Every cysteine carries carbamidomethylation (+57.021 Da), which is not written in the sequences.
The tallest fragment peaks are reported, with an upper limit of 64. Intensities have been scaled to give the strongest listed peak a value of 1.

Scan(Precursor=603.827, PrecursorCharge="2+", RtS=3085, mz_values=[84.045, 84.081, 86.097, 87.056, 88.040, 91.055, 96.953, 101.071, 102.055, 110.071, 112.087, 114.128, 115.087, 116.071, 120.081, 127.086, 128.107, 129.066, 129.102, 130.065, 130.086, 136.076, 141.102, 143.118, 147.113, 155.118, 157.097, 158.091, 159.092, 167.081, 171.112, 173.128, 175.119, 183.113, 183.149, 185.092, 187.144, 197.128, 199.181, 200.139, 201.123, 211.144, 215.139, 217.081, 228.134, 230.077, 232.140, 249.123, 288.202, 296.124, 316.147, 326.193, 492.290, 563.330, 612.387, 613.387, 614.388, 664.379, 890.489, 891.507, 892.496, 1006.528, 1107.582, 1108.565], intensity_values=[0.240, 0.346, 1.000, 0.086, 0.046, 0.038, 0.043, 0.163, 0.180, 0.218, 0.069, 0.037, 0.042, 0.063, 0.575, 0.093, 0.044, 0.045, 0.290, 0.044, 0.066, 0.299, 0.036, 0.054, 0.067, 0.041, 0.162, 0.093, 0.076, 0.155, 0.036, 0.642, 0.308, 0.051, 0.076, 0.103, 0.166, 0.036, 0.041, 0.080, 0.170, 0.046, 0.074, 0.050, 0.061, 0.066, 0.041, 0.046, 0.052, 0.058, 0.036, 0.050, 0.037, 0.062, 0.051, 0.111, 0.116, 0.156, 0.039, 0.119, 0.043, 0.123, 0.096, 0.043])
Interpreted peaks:
y(1)	175.119
y(2)	232.140
y(4)	492.290
y(5)	563.330
y(6)	664.379
y(8)	891.507
y(9)	1006.528
b(2)	201.123
b(3)	316.147
y(1)-NH3	158.091
b(2)-H2O	183.113
a(2)	173.128
internal LG-CO	143.118
internal LG	171.112
internal LT-CO	187.144
internal LT-H2O	197.128
internal NL-CO	200.139
internal LT	215.139
internal NL	228.134
internal DN	230.077
imm(L/I)	86.097
imm(N)	87.056
imm(D)	88.040
imm(R-NH3)	112.087
imm(F)	120.081
Top hit: TVDNLTAFLGR
Assignment confidence: 0.99
Mods: none | Calculated monoisotopic mass: 1205.6404 Da | Explained intensity: 52% | Bond coverage: 7 of 10

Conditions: Protease: trypsin. These are HCD spectra.